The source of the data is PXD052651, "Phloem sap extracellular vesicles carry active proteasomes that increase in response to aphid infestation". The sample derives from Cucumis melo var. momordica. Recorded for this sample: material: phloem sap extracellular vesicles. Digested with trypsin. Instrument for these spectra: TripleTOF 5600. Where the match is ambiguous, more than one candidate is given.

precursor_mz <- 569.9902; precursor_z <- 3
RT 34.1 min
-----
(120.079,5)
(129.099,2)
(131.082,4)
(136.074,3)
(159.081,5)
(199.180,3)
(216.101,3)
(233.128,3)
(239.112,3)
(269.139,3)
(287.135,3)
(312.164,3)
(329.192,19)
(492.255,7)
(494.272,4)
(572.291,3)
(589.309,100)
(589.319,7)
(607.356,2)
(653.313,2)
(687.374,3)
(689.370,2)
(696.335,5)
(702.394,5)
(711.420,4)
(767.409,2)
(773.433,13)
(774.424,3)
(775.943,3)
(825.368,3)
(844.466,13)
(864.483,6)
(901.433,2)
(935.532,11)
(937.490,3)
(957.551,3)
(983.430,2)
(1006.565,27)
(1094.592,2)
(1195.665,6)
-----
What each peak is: 131.082 [a2] | 136.074 [Imm-Y] | 239.112 [int. TH] | 287.135 [b3] | 312.164 [y3-NH3] | 329.192 [y3] | 492.255 [y4] | 572.291 [y5-NH3] | 589.309 [y5] | 589.319 [y11-H2O++] | 702.394 [y6] | 711.420 [y13++] | 767.409 [b15++] | 773.433 [y7] | 844.466 [y8] | 864.483 [b8] | 935.532 [b9] | 957.551 [y9] | 1006.565 [b10] | 1094.592 [y10] | 1195.665 [y11]
What it could be:
  ASQLITHLAALPYPGR (0.99)
Modified residues: none; Formula: C78H126N22O21; Monoisotopic mass: 1706.9468 Da; Error: +1.2 ppm; Source protein: UDP-glycosyltransferase 87A1-like (E5676_scaffold1704G00050, A0A5D3E436); Protein's organism: Cucumis melo; Precursor neutral mass: 1706.949 Da; Order not shown by the fragments: A1-Q3, P14-G15